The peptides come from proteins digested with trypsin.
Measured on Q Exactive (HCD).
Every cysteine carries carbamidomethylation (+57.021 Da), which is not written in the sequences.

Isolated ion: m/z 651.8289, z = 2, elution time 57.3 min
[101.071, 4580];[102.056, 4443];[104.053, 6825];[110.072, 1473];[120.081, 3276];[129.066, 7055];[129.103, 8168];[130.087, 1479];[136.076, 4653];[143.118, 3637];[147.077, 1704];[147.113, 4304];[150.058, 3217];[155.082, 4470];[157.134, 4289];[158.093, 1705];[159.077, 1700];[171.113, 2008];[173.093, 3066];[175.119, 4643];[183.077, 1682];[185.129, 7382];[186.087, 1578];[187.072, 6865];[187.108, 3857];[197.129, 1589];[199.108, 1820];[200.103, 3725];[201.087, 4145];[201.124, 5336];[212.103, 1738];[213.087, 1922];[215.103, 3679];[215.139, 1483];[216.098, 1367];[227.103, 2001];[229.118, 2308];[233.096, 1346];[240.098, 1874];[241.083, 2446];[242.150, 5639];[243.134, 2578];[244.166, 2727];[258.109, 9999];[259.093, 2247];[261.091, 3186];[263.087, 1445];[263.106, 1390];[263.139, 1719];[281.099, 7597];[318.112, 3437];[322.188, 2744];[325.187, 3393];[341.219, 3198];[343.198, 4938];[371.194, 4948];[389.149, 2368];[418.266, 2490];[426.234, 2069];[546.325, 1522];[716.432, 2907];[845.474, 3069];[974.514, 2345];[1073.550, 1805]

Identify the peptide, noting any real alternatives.
AGAEEEGLQSAIK
Certainty: strong

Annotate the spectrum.
147.113: y1 +K
418.266: y4 +SAI
546.325: y5 +Q
716.432: y7 +GL
845.474: y8 +E
974.514: y9 +E
129.066: b2 +AG
200.103: b3 +A
129.103: y1-H2O
130.087: y1-NH3
101.071: a2
102.056: immonium E

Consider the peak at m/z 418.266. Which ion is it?
m/z: 418.266 | Ion: y4 | Description: the last 4 residues (SAIK), charge 1+

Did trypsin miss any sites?
No missed cleavages.

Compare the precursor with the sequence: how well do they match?
The theoretical m/z is 651.8304, which gives an error of -2.3 ppm.

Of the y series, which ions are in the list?
y1, y4, y5, y7, y8 and y9.